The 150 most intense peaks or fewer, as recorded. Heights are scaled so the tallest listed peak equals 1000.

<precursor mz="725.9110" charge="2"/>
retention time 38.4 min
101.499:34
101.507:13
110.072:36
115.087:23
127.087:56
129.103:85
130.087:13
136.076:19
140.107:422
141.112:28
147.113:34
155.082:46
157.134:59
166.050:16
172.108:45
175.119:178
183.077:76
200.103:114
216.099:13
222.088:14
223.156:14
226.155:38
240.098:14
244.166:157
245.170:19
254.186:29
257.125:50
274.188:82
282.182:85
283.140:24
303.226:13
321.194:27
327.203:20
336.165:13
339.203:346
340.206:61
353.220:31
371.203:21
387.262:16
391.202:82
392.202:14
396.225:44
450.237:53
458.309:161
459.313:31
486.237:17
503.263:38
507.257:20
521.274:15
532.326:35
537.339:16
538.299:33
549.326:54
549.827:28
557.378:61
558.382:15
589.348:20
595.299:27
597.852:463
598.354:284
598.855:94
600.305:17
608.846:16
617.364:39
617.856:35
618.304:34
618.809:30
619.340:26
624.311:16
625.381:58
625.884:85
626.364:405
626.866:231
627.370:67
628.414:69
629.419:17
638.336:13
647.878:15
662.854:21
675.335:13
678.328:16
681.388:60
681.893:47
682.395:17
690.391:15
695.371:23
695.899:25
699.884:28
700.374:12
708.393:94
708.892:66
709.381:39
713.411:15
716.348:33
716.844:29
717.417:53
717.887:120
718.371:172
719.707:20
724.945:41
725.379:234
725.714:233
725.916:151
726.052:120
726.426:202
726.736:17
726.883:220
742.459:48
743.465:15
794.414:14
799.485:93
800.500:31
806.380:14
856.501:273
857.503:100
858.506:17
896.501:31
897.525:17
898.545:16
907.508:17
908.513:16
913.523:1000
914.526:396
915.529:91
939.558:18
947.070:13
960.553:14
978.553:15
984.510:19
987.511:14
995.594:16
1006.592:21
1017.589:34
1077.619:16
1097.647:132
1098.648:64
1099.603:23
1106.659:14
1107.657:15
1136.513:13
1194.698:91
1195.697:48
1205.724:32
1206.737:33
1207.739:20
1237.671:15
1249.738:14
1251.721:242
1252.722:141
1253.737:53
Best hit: AQGPK(prop)GGGNAVK(prop)VR (probable)
Modifications: propionylation on K5 and propionylation on K12
Theoretical neutral mass: 1449.8052 Da
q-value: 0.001
Protein match: Peptidyl-prolyl cis-trans isomerase NIMA-interacting 4 (PIN4, Q9Y237)
Residues: 28-41
Species: Homo sapiens
Annotation: 127.087 int GP-28 | 155.082 int GP | 172.108 a2 | 175.119 y1 | 183.077 b2-17 | 200.103 b2 | 240.098 b3-17 | 254.186 int PK(prop)-28 | 257.125 b3 | 274.188 y2 | 282.182 int PK(prop) | 283.140 int QGP | 336.165 b4-18 | 339.203 int GPK(prop) | 340.206 int GPK(prop) 13C | 396.225 int GPK(prop)G | 458.309 y3 | 459.313 y3 13C | 521.274 b5-17 | 538.299 b5 | 549.326 y10(2+) | 549.827 y10(2+) 13C | 557.378 y4 | 558.382 y4 13C | 597.852 y11(2+) | 598.354 y11(2+) 13C | 598.855 y11(2+) 13C2 | 617.856 y12-17(2+) | 626.364 y12(2+) | 626.866 y12(2+) 13C | 627.370 y12(2+) 13C2 | 628.414 y5 | 629.419 y5 13C | 690.391 y13(2+) | 725.916 precursor(2+) | 742.459 y6 | 743.465 y6 13C | 799.485 y7 | 806.380 b9-17 | 856.501 y8 | 857.503 y8 13C | 858.506 y8 13C2 | 896.501 y9-17 | 913.523 y9 | 914.526 y9 13C | 915.529 y9 13C2 | 1097.647 y10 | 1098.648 y10 13C | 1194.698 y11 | 1195.697 y11 13C | 1251.721 y12 | 1252.722 y12 13C

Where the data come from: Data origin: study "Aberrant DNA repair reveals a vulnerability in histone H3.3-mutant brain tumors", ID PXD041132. The sample originates from Homo sapiens. The sample: strain: U2OS; material: cells (histone gel bands from total extract). Peptides were generated by digestion with trypsin. Mass spectrometer Q Exactive HF, fragmentation HCD.